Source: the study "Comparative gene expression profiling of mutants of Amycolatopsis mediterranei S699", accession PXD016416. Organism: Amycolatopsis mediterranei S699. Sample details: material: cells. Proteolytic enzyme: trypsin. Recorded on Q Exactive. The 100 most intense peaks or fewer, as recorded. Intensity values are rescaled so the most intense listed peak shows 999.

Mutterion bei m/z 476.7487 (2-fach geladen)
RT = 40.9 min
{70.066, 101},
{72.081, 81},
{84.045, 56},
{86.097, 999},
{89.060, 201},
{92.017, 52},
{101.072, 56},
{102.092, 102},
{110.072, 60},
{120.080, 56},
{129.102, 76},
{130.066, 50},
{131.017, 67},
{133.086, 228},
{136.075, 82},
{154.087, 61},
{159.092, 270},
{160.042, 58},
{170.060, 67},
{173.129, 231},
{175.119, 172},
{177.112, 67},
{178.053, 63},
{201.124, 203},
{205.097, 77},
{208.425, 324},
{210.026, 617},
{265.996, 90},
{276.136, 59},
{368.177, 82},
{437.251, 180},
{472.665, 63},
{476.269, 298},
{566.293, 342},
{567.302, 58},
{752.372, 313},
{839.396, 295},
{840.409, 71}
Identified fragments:
* 86.097 = imm(L/I)
* 566.293 = y4
* 752.372 = y5
* 839.396 = y6
* 159.092 = imm(W)
* 173.129 = a2
* 201.124 = b2
* 437.251 = y3
* 175.119 = y1
* 368.177 = y5-NH3 2+
* 136.075 = imm(Y)
* 72.081 = imm(V)
* 84.045 = imm(E-H2O)
Interpretation: LSWEVYR
How sure: high
Modified residues: none
Chemical formula: C45H65N11O12
Calculated monoisotopic mass: 951.4814 Da
Explained intensity: 52%
Bonds covered: 5 of 6
Protein: Phosphomethylpyrimidine synthase (thiC, A0A9R0P6K7)
Residues: 209-215
Precursor neutral mass: 951.483 Da
Order not shown by the fragments: V5-Y6